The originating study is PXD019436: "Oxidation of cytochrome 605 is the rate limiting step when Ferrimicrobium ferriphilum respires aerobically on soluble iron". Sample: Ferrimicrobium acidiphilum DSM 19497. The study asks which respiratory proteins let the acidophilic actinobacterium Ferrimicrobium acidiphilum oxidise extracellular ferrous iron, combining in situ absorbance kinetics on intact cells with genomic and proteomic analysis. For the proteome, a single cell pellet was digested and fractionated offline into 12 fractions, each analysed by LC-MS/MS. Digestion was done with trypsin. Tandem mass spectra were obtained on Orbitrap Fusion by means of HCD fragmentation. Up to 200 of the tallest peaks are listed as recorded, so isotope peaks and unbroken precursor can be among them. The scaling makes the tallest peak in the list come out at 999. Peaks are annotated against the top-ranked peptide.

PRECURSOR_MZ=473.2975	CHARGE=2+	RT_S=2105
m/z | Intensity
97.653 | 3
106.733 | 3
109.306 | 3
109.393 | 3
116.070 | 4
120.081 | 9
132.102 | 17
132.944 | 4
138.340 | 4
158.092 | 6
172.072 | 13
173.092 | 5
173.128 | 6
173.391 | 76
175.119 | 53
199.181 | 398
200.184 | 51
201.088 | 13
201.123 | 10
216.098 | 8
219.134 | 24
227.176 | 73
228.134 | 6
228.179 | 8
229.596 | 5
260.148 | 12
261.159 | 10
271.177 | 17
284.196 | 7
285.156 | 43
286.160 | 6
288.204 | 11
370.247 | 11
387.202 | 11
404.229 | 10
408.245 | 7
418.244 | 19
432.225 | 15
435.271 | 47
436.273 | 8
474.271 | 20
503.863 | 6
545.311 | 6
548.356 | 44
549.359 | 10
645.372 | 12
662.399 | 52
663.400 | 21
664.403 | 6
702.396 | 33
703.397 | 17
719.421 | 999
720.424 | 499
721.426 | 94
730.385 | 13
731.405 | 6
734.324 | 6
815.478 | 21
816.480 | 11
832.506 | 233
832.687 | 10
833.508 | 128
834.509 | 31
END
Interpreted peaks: 175.119 = y1, 288.204 = y2, 435.271 = y3, 548.356 = y4, 662.399 = y5, 719.421 = y6, 832.506 = y7, 227.176 = b2, 284.196 = b3, 158.092 = y1-NH3, 271.177 = y2-NH3, 418.244 = y3-NH3, 645.372 = y5-NH3, 702.396 = y6-NH3, 815.478 = y7-NH3, 408.245 = y7-NH3++, 199.181 = a2, 172.072 = int(GN), 228.134 = int(NL), 261.159 = int(LF), 285.156 = int(IGN), 432.225 = int(GNLF), 120.081 = imm. F, 200.184 = a2 iso1, 228.179 = b2 iso1, 286.160 = int(IGN) iso1, 436.273 = y3 iso1, 549.359 = y4 iso1, 663.400 = y5 iso1, 664.403 = y5 iso2, 703.397 = y6-NH3 iso1, 720.424 = y6 iso1, 721.426 = y6 iso2, 816.480 = y7-NH3 iso1, 833.508 = y7 iso1, 834.509 = y7 iso2
Likeliest peptide: IIGNLFIR
Est. probability: 99%
Elemental formula: C45H76N12O10
Monoisotopic mass: 944.5807 Da
Error: -0.3 ppm
Backbone bonds with an ion: 7 of 7
Taxon: Ferrimicrobium acidiphilum